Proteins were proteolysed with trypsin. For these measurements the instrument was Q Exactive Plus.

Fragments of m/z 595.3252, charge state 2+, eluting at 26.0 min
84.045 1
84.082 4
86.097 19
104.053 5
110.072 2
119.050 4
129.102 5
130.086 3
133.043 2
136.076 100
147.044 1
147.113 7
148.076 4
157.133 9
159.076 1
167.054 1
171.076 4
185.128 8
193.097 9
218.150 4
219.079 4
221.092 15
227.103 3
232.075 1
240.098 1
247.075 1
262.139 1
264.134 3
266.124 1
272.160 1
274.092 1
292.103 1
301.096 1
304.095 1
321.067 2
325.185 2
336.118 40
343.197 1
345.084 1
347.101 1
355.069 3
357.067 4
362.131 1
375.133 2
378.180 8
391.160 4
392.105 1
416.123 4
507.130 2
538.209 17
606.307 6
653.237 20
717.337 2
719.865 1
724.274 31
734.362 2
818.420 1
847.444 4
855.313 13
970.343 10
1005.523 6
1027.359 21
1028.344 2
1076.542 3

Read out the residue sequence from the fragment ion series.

The precursor, m/z 595.3252 with charge state 2+, has neutral mass 1188.636 Da.

From the C-terminus, the y series, with water plus one proton (19.018) as its origin:
y1 147.113: +128.095 = K
y2 262.139: +115.026 = D
y 606.307: +344.168 = a gap, left open
y 734.362: +128.055 = Q
y 847.444: +113.082 = L/I
y 1005.523: +158.079 = a gap that could be A + S, or G + T
y 1076.542: +71.019 = A
Step from the final y ion to the whole peptide (MH+): 113.10 = L/I

b ladder, starting at 1.007 for a proton, read from the N-terminus:
b2 185.128: +184.121 = a gap that could be A + L/I
b3 272.160: +87.032 = S
b4 343.197: +71.037 = A

Reading, N- to C-terminus: LASALQ[344.168 Da]DK (unresolved stretches are given as masses). Read L as L or I.

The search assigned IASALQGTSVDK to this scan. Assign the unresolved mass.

The gap of 344.168 is GTSV, calculated 344.170.
Peptide mass: 1188.635 Da (calculated).

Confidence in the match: confident, 99%
Fragment ions:
| m/z | ion |
|---|---|
| 84.045 | imm Q-NH3 |
| 84.082 | imm K-NH3 |
| 86.097 | imm L/I |
| 129.102 | y1-H2O |
| 130.086 | y1-NH3 |
| 147.113 | y1 |
| 157.133 | a2 |
| 185.128 | b2 |
| 262.139 | y2 |
| 272.160 | b3 |
| 325.185 | b4-H2O |
| 343.197 | b4 |
| 606.307 | y6 |
| 717.337 | y7-NH3 |
| 734.362 | y7 |
| 847.444 | y8 |
| 1005.523 | y10 |
| 1076.542 | y11 |